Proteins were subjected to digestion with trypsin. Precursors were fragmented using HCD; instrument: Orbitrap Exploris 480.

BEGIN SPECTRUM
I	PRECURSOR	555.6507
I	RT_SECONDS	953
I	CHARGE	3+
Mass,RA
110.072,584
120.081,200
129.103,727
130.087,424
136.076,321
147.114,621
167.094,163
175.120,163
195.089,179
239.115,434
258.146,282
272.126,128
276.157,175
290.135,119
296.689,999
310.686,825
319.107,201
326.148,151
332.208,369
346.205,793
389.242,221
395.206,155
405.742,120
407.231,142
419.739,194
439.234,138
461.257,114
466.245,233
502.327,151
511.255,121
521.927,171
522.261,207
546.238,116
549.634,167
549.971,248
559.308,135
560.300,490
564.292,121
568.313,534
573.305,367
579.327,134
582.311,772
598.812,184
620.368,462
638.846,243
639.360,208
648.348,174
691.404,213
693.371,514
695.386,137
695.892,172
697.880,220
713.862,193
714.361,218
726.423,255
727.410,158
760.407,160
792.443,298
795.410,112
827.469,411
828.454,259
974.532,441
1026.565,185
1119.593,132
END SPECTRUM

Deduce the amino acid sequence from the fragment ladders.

A neutral mass of 1663.930 Da follows from the precursor at m/z 555.6507 with charge 3+.

Here is the y series, read from the C-terminus and starting from water plus a proton (19.018):
y1 147.114: +128.096 = K
y2 276.157: +129.043 = E
y3 389.242: +113.085 = L/I
y4 502.327: +113.085 = L/I
y6 726.423: +224.096 = possibly H + S (order not shown)
y7 827.469: +101.046 = T
y8 974.532: +147.063 = F
Between the last y ion and the whole peptide (MH+): 690.41 = residues not identified by this step

b ladder (N-terminus first), start = proton (1.007):
b 620.368: +619.361 = residues not identified by this step
b 691.404: +71.036 = A
b 1026.565: +335.161 = residues not identified by this step

Across the two ladders, b 1026.565 to the complement of y 726.423: 87.04 = S
Across the two ladders, b 1026.565 to the complement of y 502.327: 137.05 = H

From these steps alone: [619.361 Da]AFTSHLLEK. L is written for L/I.

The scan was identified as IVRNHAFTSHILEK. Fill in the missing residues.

- IVRNH: calculated 619.355, observed 619.361
Total: 1663.916 Da calculated, 1663.930 Da from the precursor.

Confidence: 99%
Peak assignments: {"110.07": "imm(H)", "120.08": "imm(F)", "129.10": "y(1)-H2O", "130.09": "y(1)-NH3", "147.11": "y(1)", "258.15": "y(2)-H2O", "276.16": "y(2)", "310.69": "b(5)^2", "326.15": "int TSH", "346.21": "b(6)^2", "389.24": "y(3)", "419.74": "b(7)^2", "439.23": "int TSHI", "461.26": "b(8)-H2O^2", "502.33": "y(4)", "549.97": "precursor-NH3^3", "573.31": "b(10)-H2O^2", "582.31": "b(10)^2", "620.37": "b(5)", "638.85": "b(11)^2", "691.40": "b(6)", "726.42": "y(6)", "827.47": "y(7)", "974.53": "y(8)", "1026.57": "b(9)"}
Probably co-isolated: GNM(ox)VNLAGYR (2+), giving y(1) 175.12, b(3) 319.11, y(3) 395.21, y(4) 466.25, y(5) 579.33, y(6) 693.37, y(7) 792.44